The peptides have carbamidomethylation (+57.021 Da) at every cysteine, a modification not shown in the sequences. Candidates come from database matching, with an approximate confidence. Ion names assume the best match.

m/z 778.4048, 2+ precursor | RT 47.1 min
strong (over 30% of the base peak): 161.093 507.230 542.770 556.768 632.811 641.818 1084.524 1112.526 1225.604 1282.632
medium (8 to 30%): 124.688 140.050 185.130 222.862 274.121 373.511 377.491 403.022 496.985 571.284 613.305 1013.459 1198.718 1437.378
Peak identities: {"161.093": "y2", "1013.459": "b11", "507.230": "b11^2+", "1112.526": "b12", "556.768": "b12^2+", "1225.604": "b13", "613.305": "b13^2+", "1282.632": "b14", "641.818": "b14^2+", "632.811": "b14-18^2+", "1084.524": "a12", "185.130": "IA internal"}
Top hit: TGNAGARPACGVIGIAA
Confidence: 90%
Next best: n/a
Calculated monoisotopic mass: 1554.7937 Da
Precursor mass error: +0.9 ppm
Matched intensity: 69%
Cleavages seen: 5 of 16
Organism: Aspergillus oryzae
Measured neutral mass: 1554.795 Da
Residues the ladder does not order: T1-G11

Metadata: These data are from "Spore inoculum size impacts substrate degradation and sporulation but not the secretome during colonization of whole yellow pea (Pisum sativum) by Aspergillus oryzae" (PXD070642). The study covers Lathyrus oleraceus and Aspergillus oryzae RIB40. Conditions of this sample: material: aqueous extract of colonized pea; time: 7 days; medium: whole yellow pea (solid-state fermentation). Proteolysis: trypsin. Measurements were performed with Orbitrap Exploris 480 as the instrument.